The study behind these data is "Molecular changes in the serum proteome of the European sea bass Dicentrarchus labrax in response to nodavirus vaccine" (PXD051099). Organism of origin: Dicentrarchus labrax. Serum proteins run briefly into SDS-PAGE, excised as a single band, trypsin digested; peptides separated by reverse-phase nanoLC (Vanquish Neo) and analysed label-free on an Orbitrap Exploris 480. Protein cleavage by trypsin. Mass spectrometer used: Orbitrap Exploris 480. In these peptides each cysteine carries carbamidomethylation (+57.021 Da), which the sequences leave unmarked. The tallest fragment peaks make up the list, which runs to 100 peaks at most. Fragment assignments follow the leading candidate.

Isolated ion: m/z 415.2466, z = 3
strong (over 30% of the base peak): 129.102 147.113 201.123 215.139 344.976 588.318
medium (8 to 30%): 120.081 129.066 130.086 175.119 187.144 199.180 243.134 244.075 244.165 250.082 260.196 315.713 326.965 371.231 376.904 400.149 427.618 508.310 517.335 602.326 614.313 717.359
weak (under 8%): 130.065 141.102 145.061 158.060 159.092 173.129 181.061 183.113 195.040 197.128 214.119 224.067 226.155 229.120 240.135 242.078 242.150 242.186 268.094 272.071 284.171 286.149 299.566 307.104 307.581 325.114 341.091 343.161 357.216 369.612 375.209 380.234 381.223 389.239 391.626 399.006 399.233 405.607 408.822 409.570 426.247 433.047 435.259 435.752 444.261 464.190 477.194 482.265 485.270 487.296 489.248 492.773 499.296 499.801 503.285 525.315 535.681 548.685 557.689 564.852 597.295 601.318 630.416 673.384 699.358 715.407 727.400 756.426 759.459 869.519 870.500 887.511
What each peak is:
ion	m/z
y1-H2O	129.102
a2	201.123
y1	147.113
y1-NH3	130.086
y8^2	508.310
y9^3	376.904
y2	260.196
y4	517.335
y5^2	315.713
y3-H2O	371.231
b5	614.313
y3	389.239
y7-NH3^2	435.752
y7-H2O^2	435.259
y8-NH3^2	499.801
y7	887.511
y2-H2O	242.186
y6	759.459
y7-NH3	870.500
p-NH3^3	409.570
b3	357.216
b2	229.120
y6^2	380.234
b8^2	492.773
y7^2	444.261
b6	727.400
b4	485.270
y7-H2O	869.519
y5	630.416
b5-NH3	597.295
y9^2	564.852
Proposed sequence: DLKQEIKELK
Estimated confidence: very high, 99%
Not ruled out: none in contention
Mods: none
Molecular formula: C55H98N14O18
Mass error: -0.3 ppm
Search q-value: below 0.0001
Species: Dicentrarchus labrax
Order not fixed by the main ion series: none